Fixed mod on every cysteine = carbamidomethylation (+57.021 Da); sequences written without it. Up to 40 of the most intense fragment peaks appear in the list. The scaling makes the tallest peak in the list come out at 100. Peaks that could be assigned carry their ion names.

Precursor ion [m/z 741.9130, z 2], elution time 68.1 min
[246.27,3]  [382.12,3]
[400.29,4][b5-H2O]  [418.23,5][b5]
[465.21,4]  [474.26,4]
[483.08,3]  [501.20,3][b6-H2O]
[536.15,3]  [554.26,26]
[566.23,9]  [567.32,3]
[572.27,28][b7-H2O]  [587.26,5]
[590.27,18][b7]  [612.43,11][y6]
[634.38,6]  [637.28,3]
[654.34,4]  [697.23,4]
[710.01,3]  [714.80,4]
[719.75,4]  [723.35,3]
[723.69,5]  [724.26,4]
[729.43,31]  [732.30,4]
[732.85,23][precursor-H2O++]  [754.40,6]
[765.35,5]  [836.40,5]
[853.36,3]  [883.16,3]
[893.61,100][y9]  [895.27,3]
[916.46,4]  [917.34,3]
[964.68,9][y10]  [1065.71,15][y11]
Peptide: SASTATAPALPAVVAR
Conf.: strong, 90%
Mods: none; Molecular formula: C64H111N19O21; Calculated monoisotopic mass: 1481.8202 Da; Backbone bonds with an ion: 4 of 15; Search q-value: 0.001; Protein's organism: Prymnesium parvum; Measured neutral mass: 1481.811 Da; Stretches of unproven order: S1-A5, P8-L10, P11-R16

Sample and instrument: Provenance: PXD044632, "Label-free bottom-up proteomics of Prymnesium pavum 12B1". Organism(s): Prymnesium parvum. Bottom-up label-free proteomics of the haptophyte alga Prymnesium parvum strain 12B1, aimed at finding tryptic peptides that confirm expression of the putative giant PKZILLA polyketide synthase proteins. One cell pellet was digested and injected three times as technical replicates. Conditions of this sample: strain: 12B1; material: lyophilized cell pellet; extract: tryptic peptides (urea/SDS lysate). Protease used: trypsin. The measurements used Orbitrap Fusion as the mass spectrometer and CID for fragmentation. Expect fragment mass errors of up to 0.5 m/z.